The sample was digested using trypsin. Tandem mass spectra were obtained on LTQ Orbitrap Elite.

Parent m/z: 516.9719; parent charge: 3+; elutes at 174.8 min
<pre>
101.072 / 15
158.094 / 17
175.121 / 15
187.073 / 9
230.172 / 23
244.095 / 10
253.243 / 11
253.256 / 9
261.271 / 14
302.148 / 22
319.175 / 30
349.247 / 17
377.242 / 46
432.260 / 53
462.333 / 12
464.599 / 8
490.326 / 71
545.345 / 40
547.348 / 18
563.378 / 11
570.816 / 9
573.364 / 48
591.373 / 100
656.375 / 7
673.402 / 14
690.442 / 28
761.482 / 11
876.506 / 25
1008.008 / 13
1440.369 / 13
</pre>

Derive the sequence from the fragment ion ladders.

The precursor sits at m/z 516.9719 with charge 3+, so the neutral mass is 1547.894 Da.

In the y series, reading runs from the C-terminus and begins at water plus a proton (19.018):
y1 175.121: +156.103 = R
y3 319.175: +144.054 = a gap consistent with G + S
y4 432.260: +113.085 = L/I
y5 545.345: +113.085 = L/I
y6 673.402: +128.057 = Q
Spacing between the final y ion and MH+: 875.50 = an unresolved gap

b series | from N-terminus | start H+ (1.007):
b1 377.242: +376.235 = F with the terminal +229.16
b2 490.326: +113.084 = L/I
b3 591.373: +101.047 = T
b4 690.442: +99.069 = V
b5 761.482: +71.040 = A
b6 876.506: +115.024 = D

Partial sequence: [TMT6plex]-FLTVADQLL[144.054 Da]R. L is written for L/I.

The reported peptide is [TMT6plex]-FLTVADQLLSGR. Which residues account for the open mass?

144.054 = SG (calculated 144.053)
Peptide mass: 1547.887 Da (calculated).

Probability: 99%
Fragment annotation: 175.121 y1, 319.175 y3, 432.260 y4, 545.345 y5, 673.402 y6, 377.242 b1, 490.326 b2, 591.373 b3, 690.442 b4, 761.482 b5, 876.506 b6, 158.094 y1-NH3, 302.148 y3-NH3, 656.375 y6-NH3, 573.364 b3-H2O, 349.247 a1, 462.333 a2, 563.378 a3, 187.073 int AD, 244.095 int DQ, 101.072 imm(Q), 230.172 intact tag